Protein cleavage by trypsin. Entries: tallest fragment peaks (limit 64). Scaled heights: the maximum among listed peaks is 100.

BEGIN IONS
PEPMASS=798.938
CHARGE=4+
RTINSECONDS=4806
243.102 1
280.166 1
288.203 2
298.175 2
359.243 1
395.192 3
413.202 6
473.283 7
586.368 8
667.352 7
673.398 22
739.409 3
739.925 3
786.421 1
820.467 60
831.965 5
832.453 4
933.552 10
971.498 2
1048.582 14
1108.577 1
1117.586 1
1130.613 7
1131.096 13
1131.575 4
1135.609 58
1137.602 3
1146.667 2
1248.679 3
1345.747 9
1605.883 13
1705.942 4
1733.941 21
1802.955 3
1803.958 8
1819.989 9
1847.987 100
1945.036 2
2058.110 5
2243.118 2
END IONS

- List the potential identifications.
  TPRPTNPILRPAYQGANPISDIFSLNALR, high

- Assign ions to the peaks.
  280.166: internal PIS-H2O
288.203: y_2
298.175: internal PIS
359.243: y_3
413.202: internal PISD
473.283: y_4
586.368: y_5
667.352: b_6
673.398: y_6
739.409: b_13++
820.467: y_7
831.965: b_15++
933.552: y_8
1048.582: y_9
1135.609: y_10
1146.667: b_10
1345.747: y_12
1605.883: b_14
1705.942: a_16
1733.941: b_16
1819.989: a_17
1847.987: b_17
1945.036: b_18
2058.110: b_19

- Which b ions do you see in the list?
  b6, b10, b13, b14, b15, b16, b17, b18 and b19.